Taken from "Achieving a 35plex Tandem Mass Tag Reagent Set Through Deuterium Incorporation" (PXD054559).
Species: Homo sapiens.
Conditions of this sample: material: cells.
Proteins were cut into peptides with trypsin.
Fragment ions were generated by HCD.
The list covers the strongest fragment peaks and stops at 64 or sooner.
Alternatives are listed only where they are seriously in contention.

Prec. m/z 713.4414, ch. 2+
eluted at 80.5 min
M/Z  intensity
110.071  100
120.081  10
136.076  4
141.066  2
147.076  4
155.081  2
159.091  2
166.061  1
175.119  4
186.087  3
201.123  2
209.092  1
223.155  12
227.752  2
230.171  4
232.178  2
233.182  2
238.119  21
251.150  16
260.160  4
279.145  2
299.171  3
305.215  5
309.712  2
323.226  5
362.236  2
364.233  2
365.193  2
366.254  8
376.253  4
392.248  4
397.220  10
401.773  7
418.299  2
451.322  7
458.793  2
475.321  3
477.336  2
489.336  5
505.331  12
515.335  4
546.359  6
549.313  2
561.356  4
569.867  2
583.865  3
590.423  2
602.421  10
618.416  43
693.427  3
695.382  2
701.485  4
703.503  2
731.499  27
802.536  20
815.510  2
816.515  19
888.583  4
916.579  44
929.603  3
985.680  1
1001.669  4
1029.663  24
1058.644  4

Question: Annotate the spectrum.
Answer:
y1+	147.076
y2+	260.160
y3+	397.220
y6+	695.382
b1+	392.248
b2+	505.331
b3+	618.416
b4+	731.499
b5+	802.536
b6+	916.579
b7+	1029.663
b8++	583.865
a2+	477.336
a3+	590.423
a4+	703.503
a6+	888.583
a7+	1001.669
internal AN	186.087
internal LH-CO	223.155
internal LH	251.150
internal IAN	299.171
internal LHL	364.233
internal NLH	365.193
H immonium	110.071
intact tag	305.215

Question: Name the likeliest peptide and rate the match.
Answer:
- (+304.21)-SLLIANLHLQ	99%

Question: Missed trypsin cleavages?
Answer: Missed cleavages: none.

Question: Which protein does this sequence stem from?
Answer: Protein FAM91A1 (FAM91A1, Q658Y4), residues 829 to 838.